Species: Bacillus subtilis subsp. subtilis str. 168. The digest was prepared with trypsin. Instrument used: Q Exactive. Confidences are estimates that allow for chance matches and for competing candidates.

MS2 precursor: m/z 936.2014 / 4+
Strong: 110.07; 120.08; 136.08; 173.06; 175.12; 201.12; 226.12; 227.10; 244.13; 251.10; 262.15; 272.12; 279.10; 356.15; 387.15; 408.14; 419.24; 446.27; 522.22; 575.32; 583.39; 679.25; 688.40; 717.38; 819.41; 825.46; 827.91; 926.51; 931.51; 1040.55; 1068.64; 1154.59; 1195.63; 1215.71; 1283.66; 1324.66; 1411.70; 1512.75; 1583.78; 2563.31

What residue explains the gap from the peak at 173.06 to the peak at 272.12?
gap=99.06; residue=valine (V); residue mass=99.07

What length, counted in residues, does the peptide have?
Peptide length = 35 residues.

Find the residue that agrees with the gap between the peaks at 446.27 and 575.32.
Spacing 129.05 -> glutamate (E), residue mass 129.04.

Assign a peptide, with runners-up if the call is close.
DGVDYESLDGQPAHLVFMIAATEGANNTHLEALSR (confident, 99%)

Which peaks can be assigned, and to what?
immonium H (110.07), immonium F (120.08), immonium Y (136.08), b(2) (173.06), y(1) (175.12), int SL (201.12), int QP (226.12), a(3) (244.13), int DY-28 (251.10), y(2) (262.15), b(3) (272.12), int DY (279.10), b(4) (387.15), int DYE (408.14), int PAHL (419.24), y(4) (446.27), y(5) (575.32), b(6) (679.25), y(6) (688.40), y(16)-17(2+) (819.41), y(7) (825.46), y(16)(2+) (827.91), y(8) (926.51), y(9) (1040.55), y(10) (1154.59), y(13) (1411.70), y(14) (1512.75), y(15) (1583.78), y(24) (2563.31)

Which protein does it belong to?
PTS system fructose-specific EIIABC component (fruA, P71012), residues 85 to 119.

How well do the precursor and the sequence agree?
m/z (calc) = 936.2008; error = +0.7 ppm.